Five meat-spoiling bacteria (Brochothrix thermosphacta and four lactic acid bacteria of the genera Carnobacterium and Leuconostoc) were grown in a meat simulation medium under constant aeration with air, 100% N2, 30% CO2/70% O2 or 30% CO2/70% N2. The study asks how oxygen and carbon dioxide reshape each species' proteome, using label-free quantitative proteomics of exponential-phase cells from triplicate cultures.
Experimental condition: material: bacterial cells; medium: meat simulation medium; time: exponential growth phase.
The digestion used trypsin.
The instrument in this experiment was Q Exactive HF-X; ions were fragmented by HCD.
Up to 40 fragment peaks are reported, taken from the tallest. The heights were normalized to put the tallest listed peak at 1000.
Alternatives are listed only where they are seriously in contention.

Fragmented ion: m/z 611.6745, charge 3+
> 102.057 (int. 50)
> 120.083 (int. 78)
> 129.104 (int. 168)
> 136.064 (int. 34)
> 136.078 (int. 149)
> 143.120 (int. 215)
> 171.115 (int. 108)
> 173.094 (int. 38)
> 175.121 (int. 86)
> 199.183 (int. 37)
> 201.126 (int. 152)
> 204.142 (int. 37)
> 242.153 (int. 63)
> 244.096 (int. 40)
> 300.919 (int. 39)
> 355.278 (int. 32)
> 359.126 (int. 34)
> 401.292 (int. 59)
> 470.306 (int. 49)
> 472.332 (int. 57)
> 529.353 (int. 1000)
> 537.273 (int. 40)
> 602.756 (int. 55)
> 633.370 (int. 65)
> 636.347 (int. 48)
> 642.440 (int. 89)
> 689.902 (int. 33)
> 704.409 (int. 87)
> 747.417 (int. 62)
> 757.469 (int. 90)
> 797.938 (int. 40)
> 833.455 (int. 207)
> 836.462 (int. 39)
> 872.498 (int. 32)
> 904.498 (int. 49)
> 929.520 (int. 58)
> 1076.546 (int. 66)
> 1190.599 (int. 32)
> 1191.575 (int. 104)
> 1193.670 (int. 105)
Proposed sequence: KLLDYAEAGDN[+0.9840]IGALLR (very high)
Modified residues: deamidation on N11
Matched intensity: 73%
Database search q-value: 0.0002
Organism: Brochothrix thermosphacta
Neutral mass: 1832.002 Da
Assignments: 102.057 immonium E, 136.078 immonium Y, 143.120 internal IG-CO, 171.115 internal IG, 175.121 y1, 242.153 internal IGA, 244.096 internal AGD, 355.278 b3, 359.126 internal AGDN[+0.9840], 401.292 y3, 470.306 b4, 472.332 y4, 529.353 y5, 633.370 b5, 642.440 y6, 704.409 b6, 757.469 y7, 833.455 b7, 872.498 y8, 904.498 b8, 929.520 y9, 1076.546 b10, 1191.575 b11